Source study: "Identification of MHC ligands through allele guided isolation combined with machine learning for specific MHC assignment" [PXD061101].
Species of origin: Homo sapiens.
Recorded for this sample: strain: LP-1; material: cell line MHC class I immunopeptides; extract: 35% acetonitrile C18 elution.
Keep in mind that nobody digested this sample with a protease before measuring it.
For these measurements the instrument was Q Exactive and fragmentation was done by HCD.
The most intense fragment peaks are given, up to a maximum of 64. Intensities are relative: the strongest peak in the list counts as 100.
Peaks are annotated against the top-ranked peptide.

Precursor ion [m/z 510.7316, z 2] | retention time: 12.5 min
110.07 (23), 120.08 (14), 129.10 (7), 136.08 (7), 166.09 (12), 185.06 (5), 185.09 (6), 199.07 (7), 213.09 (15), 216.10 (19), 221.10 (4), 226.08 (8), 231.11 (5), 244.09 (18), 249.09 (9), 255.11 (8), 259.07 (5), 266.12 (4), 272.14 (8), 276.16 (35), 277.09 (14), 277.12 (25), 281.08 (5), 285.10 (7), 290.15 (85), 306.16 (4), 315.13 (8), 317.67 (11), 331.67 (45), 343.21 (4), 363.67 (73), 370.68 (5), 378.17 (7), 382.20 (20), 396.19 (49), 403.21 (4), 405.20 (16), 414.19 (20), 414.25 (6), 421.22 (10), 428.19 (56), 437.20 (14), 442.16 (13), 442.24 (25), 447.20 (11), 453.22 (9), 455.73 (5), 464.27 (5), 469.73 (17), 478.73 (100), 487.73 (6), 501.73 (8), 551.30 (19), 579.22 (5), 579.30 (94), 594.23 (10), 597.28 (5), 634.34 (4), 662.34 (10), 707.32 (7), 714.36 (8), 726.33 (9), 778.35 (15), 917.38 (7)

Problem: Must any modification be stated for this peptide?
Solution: Yes, it is modified: oxidation on M6.

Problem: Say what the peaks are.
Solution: y1 (166.09), y3 (442.16), y4 (579.22), y7^2 (453.22), b2 (272.14), b4 (442.24), b5 (579.30), b5^2 (290.15), b6 (726.33), b6^2 (363.67), b7^2 (428.19), y2-H2O (277.12), y3-CH4SO (378.17), y7-CH4SO^2 (421.22), b2-NH3 (255.11), b6-CH4SO (662.34), a3 (343.21), a4 (414.25), a5 (551.30), p-CH4SO^2 (478.73), p-H2O^2 (501.73), internal M[Oxidation]E-CO (249.09), internal M[Oxidation]E-H2O (259.07), internal M[Oxidation]E (277.09), internal HM[Oxidation] (285.10), internal RVAH (464.27), H immonium (110.07), F immonium (120.08)

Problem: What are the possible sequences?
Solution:
  DRVAHM[Oxidation]EF, probability 99%

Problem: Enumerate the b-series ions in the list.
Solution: b2, b4, b5, b6 and b7.